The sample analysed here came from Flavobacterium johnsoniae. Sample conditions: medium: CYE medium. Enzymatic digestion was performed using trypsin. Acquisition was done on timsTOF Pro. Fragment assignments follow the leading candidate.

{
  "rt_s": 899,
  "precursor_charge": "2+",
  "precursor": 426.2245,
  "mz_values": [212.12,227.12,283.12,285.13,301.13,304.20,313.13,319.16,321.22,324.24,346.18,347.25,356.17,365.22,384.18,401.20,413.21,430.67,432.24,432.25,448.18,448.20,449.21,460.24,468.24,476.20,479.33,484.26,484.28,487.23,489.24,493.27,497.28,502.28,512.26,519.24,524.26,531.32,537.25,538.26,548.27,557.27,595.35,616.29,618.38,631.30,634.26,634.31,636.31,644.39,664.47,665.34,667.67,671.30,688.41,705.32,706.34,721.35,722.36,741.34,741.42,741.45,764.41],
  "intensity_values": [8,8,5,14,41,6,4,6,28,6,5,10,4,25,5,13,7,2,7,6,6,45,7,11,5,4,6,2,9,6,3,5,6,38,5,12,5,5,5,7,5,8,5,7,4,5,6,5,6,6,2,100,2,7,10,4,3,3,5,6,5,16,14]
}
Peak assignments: 356.17 -> HFA internal | 365.22 -> y_3 | 448.20 -> YHF internal | 484.26 -> y_4-H2O | 487.23 -> b_4 | 502.28 -> y_4 | 519.24 -> YHFA internal | 616.29 -> b_5-H2O | 634.31 -> b_5 | 665.34 -> y_5 | 705.32 -> b_6 | 764.41 -> y_6
Proposed peptides:
1) SVYHFAK - 99%
PTMs: none; Residues the ladder does not order: none